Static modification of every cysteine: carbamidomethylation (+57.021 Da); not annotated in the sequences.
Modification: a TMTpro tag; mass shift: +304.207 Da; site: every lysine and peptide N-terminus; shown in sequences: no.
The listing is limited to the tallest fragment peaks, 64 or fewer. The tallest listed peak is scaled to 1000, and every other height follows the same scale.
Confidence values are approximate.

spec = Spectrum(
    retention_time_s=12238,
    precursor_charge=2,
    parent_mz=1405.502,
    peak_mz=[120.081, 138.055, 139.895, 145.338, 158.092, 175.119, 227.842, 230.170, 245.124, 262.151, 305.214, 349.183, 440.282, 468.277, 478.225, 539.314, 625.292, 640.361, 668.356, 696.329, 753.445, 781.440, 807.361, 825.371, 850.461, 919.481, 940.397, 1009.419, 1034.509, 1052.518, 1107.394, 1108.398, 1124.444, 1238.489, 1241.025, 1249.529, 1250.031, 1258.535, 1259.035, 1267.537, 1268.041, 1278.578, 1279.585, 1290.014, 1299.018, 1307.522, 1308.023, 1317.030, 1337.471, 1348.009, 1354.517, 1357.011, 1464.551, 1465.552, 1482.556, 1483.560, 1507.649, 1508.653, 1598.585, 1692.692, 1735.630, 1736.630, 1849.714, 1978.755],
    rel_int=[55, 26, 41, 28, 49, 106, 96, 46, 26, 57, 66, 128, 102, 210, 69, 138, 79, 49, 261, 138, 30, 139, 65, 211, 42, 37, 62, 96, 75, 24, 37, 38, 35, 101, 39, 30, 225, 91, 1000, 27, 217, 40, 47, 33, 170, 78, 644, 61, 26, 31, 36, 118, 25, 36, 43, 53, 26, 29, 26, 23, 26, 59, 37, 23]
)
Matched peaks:
m/z 120.081: F immonium
m/z 158.092: y(1)-NH3
m/z 175.119: y(1)
m/z 245.124: y(2)-NH3
m/z 262.151: y(2)
m/z 305.214: cleaved tag
m/z 349.183: y(3)
m/z 440.282: a(1)
m/z 468.277: b(1)
m/z 478.225: y(4)
m/z 539.314: b(2)
m/z 625.292: y(5)
m/z 640.361: a(3)
m/z 668.356: b(3)
m/z 696.329: y(6)
m/z 753.445: a(4)
m/z 781.440: b(4)
m/z 807.361: y(7)-H2O
m/z 825.371: y(7)
m/z 850.461: b(5)-H3PO4
m/z 940.397: y(8)
m/z 1009.419: y(9)-H3PO4
m/z 1107.394: y(9)
m/z 1108.398: y(9) isotope
m/z 1124.444: y(10)-H3PO4
m/z 1238.489: y(11)-H3PO4
m/z 1482.556: y(13)-H3PO4
m/z 1483.560: y(13)-H3PO4 isotope
Leading candidate: YAEIS[+79.9663]S[+79.9663]DEDNDS[+79.9663]DEAFESSR
Confidence in the match: 0.95
Molecular formula: C99[13C]7H160N25[15N]2O56P3
Explained intensity: 41%
Bond coverage: 13 of 19
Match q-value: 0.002
From protein: Nipped-B-like protein (NIPBL, Q6KC79)
Residues: 1085-1104
Precursor neutral mass: 2808.989 Da
Stretches of unproven order: S5-D11

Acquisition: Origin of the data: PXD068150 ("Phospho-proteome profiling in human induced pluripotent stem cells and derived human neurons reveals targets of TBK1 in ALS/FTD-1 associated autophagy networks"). The sample was taken from Homo sapiens. Cell pellets lysed in guanidine HCl, reduced, alkylated, LysC/trypsin digested, TMTpro 18-plex labelled and pooled; TiO2 phosphopeptide enrichment with flow-through kept; high-pH reversed-phase fractionation; Orbitrap LC-MS/MS with HCD MS2. The sample: method: TMTpro 18-plex, Orbitrap HCD MS2. Enzyme: trypsin. Fragmentation was done with HCD.